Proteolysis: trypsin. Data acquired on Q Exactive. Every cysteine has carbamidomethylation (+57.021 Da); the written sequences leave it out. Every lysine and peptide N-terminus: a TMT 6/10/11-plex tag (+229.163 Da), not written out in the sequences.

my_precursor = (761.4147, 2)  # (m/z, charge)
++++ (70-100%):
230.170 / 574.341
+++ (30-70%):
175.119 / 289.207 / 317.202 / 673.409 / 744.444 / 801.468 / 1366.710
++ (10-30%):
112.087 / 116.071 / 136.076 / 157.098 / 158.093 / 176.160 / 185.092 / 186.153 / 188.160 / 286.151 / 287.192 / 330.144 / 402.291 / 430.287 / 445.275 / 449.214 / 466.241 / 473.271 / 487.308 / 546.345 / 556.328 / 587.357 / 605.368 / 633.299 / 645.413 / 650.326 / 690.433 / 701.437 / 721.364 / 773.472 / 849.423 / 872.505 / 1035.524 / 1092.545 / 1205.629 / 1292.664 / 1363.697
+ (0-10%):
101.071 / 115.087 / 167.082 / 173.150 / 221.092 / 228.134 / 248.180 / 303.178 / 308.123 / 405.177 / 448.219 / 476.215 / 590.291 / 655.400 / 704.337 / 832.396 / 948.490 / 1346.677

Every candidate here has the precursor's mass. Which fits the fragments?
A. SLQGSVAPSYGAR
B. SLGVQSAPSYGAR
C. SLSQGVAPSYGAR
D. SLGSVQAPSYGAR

The peptide is SLGSVQAPSYGAR (D).

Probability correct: 99%
Assigned peaks: 101.071 immonium Q | 112.087 immonium R-NH3 | 136.076 immonium Y | 157.098 int(PS-CO) | 158.093 y_1-NH3 | 167.082 int(PS-H2O) | 175.119 y_1 | 185.092 int(PS) | 221.092 int(YG) | 228.134 int(VQ) | 230.170 whole tag | 286.151 y_3-NH3 | 289.207 a_1 | 303.178 y_3 | 308.123 int(SYG) | 317.202 b_1 | 402.291 a_2 | 405.177 int(PSYG) | 430.287 b_2 | 449.214 y_4-NH3 | 466.241 y_4 | 476.215 int(PSYGA) | 487.308 b_3 | 546.345 a_4 | 556.328 b_4-H2O | 574.341 b_4 | 633.299 y_6-NH3 | 645.413 a_5 | 650.326 y_6 | 655.400 b_5-H2O | 673.409 b_5 | 704.337 y_7-NH3 | 721.364 y_7 | 773.472 a_6 | 801.468 b_6 | 832.396 y_8-NH3 | 849.423 y_8 | 872.505 b_7 | 948.490 y_9 | 1035.524 y_10 | 1092.545 y_11 | 1205.629 y_12